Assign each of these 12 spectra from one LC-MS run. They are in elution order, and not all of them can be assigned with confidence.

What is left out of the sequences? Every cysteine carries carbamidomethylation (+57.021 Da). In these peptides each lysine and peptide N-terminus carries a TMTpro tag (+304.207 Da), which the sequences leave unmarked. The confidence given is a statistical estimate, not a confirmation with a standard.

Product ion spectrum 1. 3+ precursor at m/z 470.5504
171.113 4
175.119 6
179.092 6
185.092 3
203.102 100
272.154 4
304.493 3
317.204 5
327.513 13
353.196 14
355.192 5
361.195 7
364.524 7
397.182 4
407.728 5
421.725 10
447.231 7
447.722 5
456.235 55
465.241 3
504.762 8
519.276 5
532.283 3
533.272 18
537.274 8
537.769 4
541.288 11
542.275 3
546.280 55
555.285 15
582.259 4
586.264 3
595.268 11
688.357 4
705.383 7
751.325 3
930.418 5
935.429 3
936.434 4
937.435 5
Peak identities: [(203.102, "y(2)+ +PS"), (705.383, "b(3)+ +ERD"), (353.196, "b(3)++"), (421.725, "b(4)++ +H"), (185.092, "y(2)-H2O+"), (688.357, "b(3)-NH3+"), (456.235, "b(5)-H3PO4++"), (504.762, "b(6)-H3PO4++"), (555.285, "b(7)-H3PO4++"), (595.268, "b(7)-H2O++")]
Suggested sequence: ERDHS(ph)PTPS
Assignment confidence: probable, 95%

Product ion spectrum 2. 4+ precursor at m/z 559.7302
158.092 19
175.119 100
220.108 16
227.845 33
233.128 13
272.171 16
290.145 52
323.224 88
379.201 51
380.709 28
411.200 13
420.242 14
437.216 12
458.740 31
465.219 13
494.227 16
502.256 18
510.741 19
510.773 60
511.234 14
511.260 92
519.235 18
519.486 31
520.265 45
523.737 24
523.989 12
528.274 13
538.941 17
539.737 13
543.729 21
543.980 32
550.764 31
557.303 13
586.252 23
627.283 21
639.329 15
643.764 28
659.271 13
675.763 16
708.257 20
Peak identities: none
Suggested sequence: no peptide assigned

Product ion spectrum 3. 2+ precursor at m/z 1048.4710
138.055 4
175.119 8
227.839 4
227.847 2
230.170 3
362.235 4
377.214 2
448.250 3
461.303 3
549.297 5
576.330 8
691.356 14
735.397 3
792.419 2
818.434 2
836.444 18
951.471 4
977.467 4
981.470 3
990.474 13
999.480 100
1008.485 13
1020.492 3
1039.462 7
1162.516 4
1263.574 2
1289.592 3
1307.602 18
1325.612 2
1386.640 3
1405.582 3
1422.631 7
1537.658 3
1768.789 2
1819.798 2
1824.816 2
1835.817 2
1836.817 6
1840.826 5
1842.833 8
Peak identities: [(175.119, "y(1)+ +R"), (377.214, "y(3)+ +TT"), (448.250, "y(4)+ +A"), (549.297, "y(5)+ +T"), (735.397, "y(7)+ +SV"), (836.444, "y(8)+ +T"), (951.471, "y(9)+ +D"), (1405.582, "y(13)+"), (362.235, "b(1)+ +G"), (461.303, "b(2)+ +V"), (576.330, "b(3)+ +D"), (691.356, "b(4)+ +D"), (818.434, "y(8)-H2O+"), (1020.492, "y(10)-H3PO4+"), (1307.602, "y(13)-H3PO4+"), (1422.631, "y(14)-H3PO4+"), (1537.658, "y(15)-H3PO4+"), (1162.516, "b(9)-H3PO4+"), (999.480, "prec-H3PO4++"), (1039.462, "prec-H2O++")]
Suggested sequence: GVDDGTES(ph)DTSVTATTR
Assignment confidence: favoured, 80%
Alternatives: GVDDGT(ph)ESDTSVTATTR [outside chance, 20%]
Positional isomers that this scan does not fully resolve.

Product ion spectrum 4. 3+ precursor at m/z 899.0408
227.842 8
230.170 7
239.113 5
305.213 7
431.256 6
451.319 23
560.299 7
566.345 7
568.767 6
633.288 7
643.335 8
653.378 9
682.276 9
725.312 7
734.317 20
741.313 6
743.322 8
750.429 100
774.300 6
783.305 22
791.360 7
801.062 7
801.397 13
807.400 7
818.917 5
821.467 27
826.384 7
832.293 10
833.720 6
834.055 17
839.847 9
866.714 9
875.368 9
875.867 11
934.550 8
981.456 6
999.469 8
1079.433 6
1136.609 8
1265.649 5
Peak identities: [(451.319, "y(1)+ +K"), (566.345, "y(2)+ +D"), (653.378, "y(3)+ +S"), (750.429, "y(4)+ +P"), (821.467, "y(5)+ +A"), (934.550, "y(6)+ +L"), (1136.609, "y(8)+ +SD"), (1265.649, "y(9)+ +E"), (431.256, "b(2)-H3PO4+"), (560.299, "b(3)-H3PO4+"), (741.313, "b(4)-H3PO4+"), (832.293, "b(12)-H3PO4++"), (239.113, "int. TH"), (305.213, "whole tag")]
Suggested sequence: GS(ph)ET(ph)GS(ph)ETHESDLAPSDK
Assignment confidence: uncertain, 45%
Alternatives: GS(ph)ET(ph)GSET(ph)HESDLAPSDK [outside chance, 35%]; GS(ph)ETGS(ph)ET(ph)HESDLAPSDK [outside chance, 15%]
Positional isomers that this scan does not fully resolve.

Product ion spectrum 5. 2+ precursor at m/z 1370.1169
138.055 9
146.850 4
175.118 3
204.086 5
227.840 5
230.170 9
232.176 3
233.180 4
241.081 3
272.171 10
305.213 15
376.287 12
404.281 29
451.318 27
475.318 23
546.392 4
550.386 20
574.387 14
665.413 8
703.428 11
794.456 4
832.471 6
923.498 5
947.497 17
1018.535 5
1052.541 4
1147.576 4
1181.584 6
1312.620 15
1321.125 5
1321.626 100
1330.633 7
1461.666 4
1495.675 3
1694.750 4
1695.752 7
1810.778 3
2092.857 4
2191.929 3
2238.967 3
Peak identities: [(451.318, "y(1)+ +K"), (550.386, "y(2)+ +V"), (665.413, "y(3)+ +D"), (794.456, "y(4)+ +E"), (923.498, "y(5)+ +E"), (1052.541, "y(6)+ +E"), (1181.584, "y(7)+ +E"), (404.281, "b(1)+ +V"), (475.318, "b(2)+ +A"), (574.387, "b(3)+ +V"), (703.428, "b(4)+ +E"), (832.471, "b(5)+ +E"), (947.497, "b(6)+ +D"), (1018.535, "b(7)+ +A"), (1147.576, "b(8)+ +E"), (1694.750, "y(12)-H3PO4+"), (376.287, "a(1)+"), (546.392, "a(3)+"), (1321.125, "prec-H3PO4++"), (305.213, "whole tag"), (1695.752, "y(12)-H3PO4+ M+1")]
Suggested sequence: VAVEEDAES(ph)EDEEEEDVK
Assignment confidence: secure, 99%

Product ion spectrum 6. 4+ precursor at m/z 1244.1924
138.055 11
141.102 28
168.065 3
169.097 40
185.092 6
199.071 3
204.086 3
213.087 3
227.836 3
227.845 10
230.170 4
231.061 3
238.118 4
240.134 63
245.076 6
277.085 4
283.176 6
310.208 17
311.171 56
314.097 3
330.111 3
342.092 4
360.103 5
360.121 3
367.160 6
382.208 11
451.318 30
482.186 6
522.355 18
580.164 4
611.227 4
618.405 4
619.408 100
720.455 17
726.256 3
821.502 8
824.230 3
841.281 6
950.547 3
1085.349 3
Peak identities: [(451.318, "y(1)+ +K"), (522.355, "y(2)+ +A"), (619.408, "y(3)+ +P"), (310.208, "y(3)++"), (720.455, "y(4)+ +T")]
Suggested sequence: FPDEFLDLTTQIVN(deam)GTM(ox)TLYKEAMKNLLPTPAK
Assignment confidence: outside chance, 35%
Alternatives: FPDEFLDLTTQIVNGTMTLYKEAM(ox)KNLLPTPAK at M+1 [outside chance, 10%]; FPDEFLDLTTQIVNGTM(ox)TLYKEAMKNLLPTPAK at M+1 [outside chance, 10%]

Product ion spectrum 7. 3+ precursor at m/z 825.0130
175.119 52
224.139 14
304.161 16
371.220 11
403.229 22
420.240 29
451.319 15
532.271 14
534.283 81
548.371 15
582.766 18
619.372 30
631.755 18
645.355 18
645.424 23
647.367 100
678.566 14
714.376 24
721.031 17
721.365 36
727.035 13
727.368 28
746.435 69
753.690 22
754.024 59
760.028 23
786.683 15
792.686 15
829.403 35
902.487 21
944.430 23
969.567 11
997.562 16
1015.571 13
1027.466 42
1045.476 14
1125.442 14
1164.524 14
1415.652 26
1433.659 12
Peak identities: [(175.119, "y(1)+ +R"), (304.161, "y(2)+ +E"), (403.229, "y(3)+ +V"), (532.271, "y(4)+ +E"), (645.355, "y(5)+ +L"), (420.240, "b(1)+ +D"), (534.283, "b(2)+ +N"), (647.367, "b(3)+ +L"), (746.435, "b(4)+ +V"), (714.376, "y(6)-H3PO4+"), (829.403, "y(7)-H3PO4+"), (944.430, "y(8)-H3PO4+"), (1125.442, "y(9)-H3PO4+"), (631.755, "y(10)-H3PO4++"), (902.487, "b(6)-H3PO4+"), (1015.571, "b(7)-H3PO4+"), (619.372, "a(3)+")]
Suggested sequence: DNLVSS(ph)IHT(ph)DDS(ph)LEVER
Assignment confidence: uncertain, 55%
Alternatives: DNLVS(ph)SIHT(ph)DDS(ph)LEVER [uncertain, 45%]
Positional isomers that this scan does not fully resolve.

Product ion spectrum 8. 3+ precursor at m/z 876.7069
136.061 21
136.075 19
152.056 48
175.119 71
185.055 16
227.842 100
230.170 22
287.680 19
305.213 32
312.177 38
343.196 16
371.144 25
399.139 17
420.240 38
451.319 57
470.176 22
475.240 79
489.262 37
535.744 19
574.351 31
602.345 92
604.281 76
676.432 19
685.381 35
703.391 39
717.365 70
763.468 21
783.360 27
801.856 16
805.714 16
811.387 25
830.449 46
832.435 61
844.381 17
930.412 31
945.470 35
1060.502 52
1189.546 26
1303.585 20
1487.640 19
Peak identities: [(175.119, "y(1)+ +R"), (312.177, "y(2)+ +H"), (475.240, "y(3)+ +Y"), (604.281, "y(4)+ +E"), (717.365, "y(5)+ +L"), (830.449, "y(6)+ +L"), (945.470, "y(7)+ +D"), (1060.502, "y(8)+ +D"), (1189.546, "y(9)+ +E"), (1303.585, "y(10)+ +N"), (420.240, "b(1)+ +N(deam)"), (930.412, "b(5)+"), (1487.640, "y(12)-H3PO4+"), (489.262, "b(2)-H2O+"), (602.345, "b(3)-H2O+"), (703.391, "b(4)-H3PO4+"), (783.360, "b(4)-H2O+"), (832.435, "b(5)-H3PO4+"), (136.075, "Imm-Y"), (305.213, "whole tag")]
Suggested sequence: N(deam)SIT(ph)EIS(ph)DNEDDLLEYHR
Assignment confidence: probable, 90%

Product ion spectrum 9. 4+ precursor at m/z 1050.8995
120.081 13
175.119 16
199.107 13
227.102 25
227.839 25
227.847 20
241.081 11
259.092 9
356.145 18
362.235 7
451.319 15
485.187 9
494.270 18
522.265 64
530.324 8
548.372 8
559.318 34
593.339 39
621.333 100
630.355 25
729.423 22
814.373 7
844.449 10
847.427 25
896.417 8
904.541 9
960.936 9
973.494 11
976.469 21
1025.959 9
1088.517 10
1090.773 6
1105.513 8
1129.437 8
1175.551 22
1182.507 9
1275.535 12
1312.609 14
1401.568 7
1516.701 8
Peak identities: [(175.119, "y(1)+ +R"), (559.318, "y(5)+"), (630.355, "y(6)+ +A"), (729.423, "y(7)+ +V"), (844.449, "y(8)+ +D"), (973.494, "y(9)+ +E"), (1088.517, "y(10)+ +D"), (1175.551, "y(11)+ +S"), (1312.609, "y(12)+ +H"), (1516.701, "y(14)+ +GF"), (896.417, "y(16)++ +FQ"), (960.936, "y(17)++ +E"), (362.235, "b(1)+ +G"), (522.265, "b(2)+ +C"), (621.333, "b(3)+ +V"), (847.427, "b(5)+ +PE"), (976.469, "b(6)+ +E"), (1105.513, "b(7)+ +E"), (814.373, "y(15)-NH3++"), (494.270, "a(2)+"), (593.339, "a(3)+"), (199.107, "int. PE-CO"), (227.102, "int. PE"), (241.081, "int. EE-H2O"), (259.092, "int. EE"), (356.145, "int. PEE"), (485.187, "int. PEEE"), (120.081, "Imm-F")]
Suggested sequence: GCVPEEES(ph)S(ph)DGES(ph)DEEEFQGFHSDEDVAPSSLR
Assignment confidence: probable, 90%

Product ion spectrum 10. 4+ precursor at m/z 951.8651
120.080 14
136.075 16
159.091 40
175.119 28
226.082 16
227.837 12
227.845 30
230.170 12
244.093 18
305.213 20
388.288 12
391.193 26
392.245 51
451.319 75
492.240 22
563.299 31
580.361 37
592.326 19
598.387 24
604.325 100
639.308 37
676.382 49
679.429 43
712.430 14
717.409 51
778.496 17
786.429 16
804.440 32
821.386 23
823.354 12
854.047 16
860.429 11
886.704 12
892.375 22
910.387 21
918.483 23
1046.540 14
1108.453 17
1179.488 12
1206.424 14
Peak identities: [(175.119, "y(1)+ +R"), (391.193, "y(3)+ +SE"), (492.240, "y(4)+ +T"), (639.308, "y(5)+ +F"), (392.245, "b(1)+ +S"), (604.325, "b(3)+ +PD"), (717.409, "b(4)+ +L"), (804.440, "b(5)+ +S"), (918.483, "b(6)+ +N"), (1046.540, "b(7)+ +Q"), (823.354, "y(7)-H3PO4+"), (910.387, "y(8)-H3PO4+"), (1206.424, "y(10)-H3PO4+"), (786.429, "b(5)-H2O+"), (244.093, "int. DQ"), (120.080, "Imm-F"), (159.091, "Imm-W"), (305.213, "whole tag")]
Suggested sequence: SPDLSNQNS(ph)DQANEEWETAS(ph)ESS(ph)DFTSER
Assignment confidence: uncertain, 40%
Alternatives: SPDLSNQNSDQANEEWET(ph)AS(ph)ESS(ph)DFTSER [outside chance, 25%]; SPDLSNQNS(ph)DQANEEWETAS(ph)ES(ph)SDFTSER [outside chance, 5%]
Positional isomers that this scan does not fully resolve.

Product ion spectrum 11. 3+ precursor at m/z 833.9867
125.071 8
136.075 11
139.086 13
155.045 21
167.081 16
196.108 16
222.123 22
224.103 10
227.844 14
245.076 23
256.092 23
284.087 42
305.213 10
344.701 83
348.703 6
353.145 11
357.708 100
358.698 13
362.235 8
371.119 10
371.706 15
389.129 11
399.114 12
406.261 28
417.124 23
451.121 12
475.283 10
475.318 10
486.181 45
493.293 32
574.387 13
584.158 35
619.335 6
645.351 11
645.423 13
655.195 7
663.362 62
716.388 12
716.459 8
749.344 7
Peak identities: [(362.235, "b(1)+ +G"), (475.318, "b(2)+ +L"), (574.387, "b(3)+ +V"), (645.423, "b(4)+ +A"), (716.459, "b(5)+ +A"), (136.075, "Imm-Y"), (305.213, "whole tag")]
Suggested sequence: GLVAAY(ph)SGES(ph)DS(ph)EEEQER
Assignment confidence: outside chance, 10%
Alternatives: GLVAAYS(ph)GES(ph)DS(ph)EEEQER [outside chance, 10%]; GLVAAY(ph)S(ph)GESDS(ph)EEEQER [outside chance, 5%]
Positional isomers that this scan does not fully resolve.

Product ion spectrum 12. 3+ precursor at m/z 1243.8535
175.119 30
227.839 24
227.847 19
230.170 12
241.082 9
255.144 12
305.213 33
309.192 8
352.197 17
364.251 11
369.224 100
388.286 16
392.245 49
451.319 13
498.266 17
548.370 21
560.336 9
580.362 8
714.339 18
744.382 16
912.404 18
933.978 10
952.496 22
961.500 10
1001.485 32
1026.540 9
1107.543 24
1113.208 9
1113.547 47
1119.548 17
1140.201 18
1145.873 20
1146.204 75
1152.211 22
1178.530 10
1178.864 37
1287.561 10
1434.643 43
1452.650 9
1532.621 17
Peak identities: [(175.119, "y(1)+ +R"), (369.224, "y(3)+ +PP"), (498.266, "y(4)+ +E"), (714.339, "y(6)+ +SE"), (392.245, "b(1)+ +S"), (560.336, "b(3)+ +PA"), (255.144, "y(2)-NH3+"), (352.197, "y(3)-NH3+"), (912.404, "y(8)-H3PO4+"), (1532.621, "y(13)-H3PO4+"), (1287.561, "y(19)-H3PO4++"), (744.382, "b(5)-H3PO4+"), (1001.485, "b(13)-H3PO4++"), (364.251, "a(1)+"), (305.213, "whole tag")]
Suggested sequence: SPAS(ph)DSET(ph)EDALKPQIS(ph)DS(ph)ESEEPPR
Assignment confidence: uncertain, 55%
Alternatives: SPAS(ph)DS(ph)ETEDALKPQIS(ph)DS(ph)ESEEPPR [outside chance, 20%]; SPASDS(ph)ET(ph)EDALKPQIS(ph)DS(ph)ESEEPPR [outside chance, 10%]
Positional isomers that this scan does not fully resolve.

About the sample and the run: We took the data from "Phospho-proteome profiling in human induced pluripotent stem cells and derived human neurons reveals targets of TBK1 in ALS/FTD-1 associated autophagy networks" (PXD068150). The sample under study is from Homo sapiens. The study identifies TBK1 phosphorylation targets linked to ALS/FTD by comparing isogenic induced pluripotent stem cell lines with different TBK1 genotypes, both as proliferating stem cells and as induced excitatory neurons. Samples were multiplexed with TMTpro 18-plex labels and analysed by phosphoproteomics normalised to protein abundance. Sample details: method: TMTpro 18-plex, Orbitrap HCD MS2. Proteins were proteolysed with trypsin. Ion dissociation was performed by HCD.